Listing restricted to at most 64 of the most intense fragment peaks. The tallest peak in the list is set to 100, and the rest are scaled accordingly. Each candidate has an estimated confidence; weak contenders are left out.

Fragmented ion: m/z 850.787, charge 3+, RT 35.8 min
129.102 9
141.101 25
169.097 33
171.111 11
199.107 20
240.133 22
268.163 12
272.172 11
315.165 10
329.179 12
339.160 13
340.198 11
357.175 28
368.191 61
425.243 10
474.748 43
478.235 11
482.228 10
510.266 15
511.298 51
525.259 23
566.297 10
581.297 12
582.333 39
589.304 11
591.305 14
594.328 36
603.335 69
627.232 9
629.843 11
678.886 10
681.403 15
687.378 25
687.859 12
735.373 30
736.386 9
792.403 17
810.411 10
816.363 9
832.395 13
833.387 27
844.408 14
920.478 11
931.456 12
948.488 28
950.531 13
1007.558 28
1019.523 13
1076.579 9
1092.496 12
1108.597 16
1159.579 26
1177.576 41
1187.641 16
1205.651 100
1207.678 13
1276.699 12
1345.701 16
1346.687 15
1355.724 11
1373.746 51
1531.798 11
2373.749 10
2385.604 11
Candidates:
#1 PAAQPGNVNVAGTPAPTGTPAVAPAAPR, probability 0.99
Modified residues: none
Chemical formula: C111H180N34O35
Share of listed intensity explained: 72%
Bonds covered: 17 of 27
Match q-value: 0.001
Species: Caenorhabditis elegans
Residues whose order the peaks leave open: P1-A2, P5-V8, N9-V10, G12-T13, P20-A21, P24-A26, P27-R28
Identified fragments:
| m/z | ion |
|---|---|
| 141.10 | a2 |
| 169.10 | b2 |
| 171.11 | VA internal |
| 199.11 | TP internal |
| 240.13 | b3 |
| 268.16 | PAV internal |
| 272.17 | y2 |
| 329.18 | VAGT internal |
| 340.20 | a4 |
| 357.18 | PTGT internal |
| 368.19 | b4 |
| 425.24 | y9++ |
| 511.30 | y5 |
| 581.30 | PGNVNV internal |
| 582.33 | y6 |
| 594.33 | y13-H2O++ |
| 603.34 | y13++ |
| 629.84 | y14-H2O++ |
| 681.40 | y7 |
| 687.38 | y15++ |
| 735.37 | b8 |
| 832.40 | b9-NH3 |
| 931.46 | b10-NH3 |
| 948.49 | b10 |
| 950.53 | y10 |
| 1007.56 | y11 |
| 1019.52 | b11 |
| 1108.60 | y12 |
| 1159.58 | b13-H2O |
| 1177.58 | b13 |
| 1187.64 | y13-H2O |
| 1205.65 | y13 |
| 1276.70 | y14 |
| 1345.70 | b15 |
| 1355.72 | y15-H2O |
| 1373.75 | y15 |
| 1531.80 | y17 |

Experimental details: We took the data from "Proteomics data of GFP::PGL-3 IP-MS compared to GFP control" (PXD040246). Organism(s): Caenorhabditis elegans. enzyme=trypsin. Acquired on Orbitrap Exploris 480 with HCD.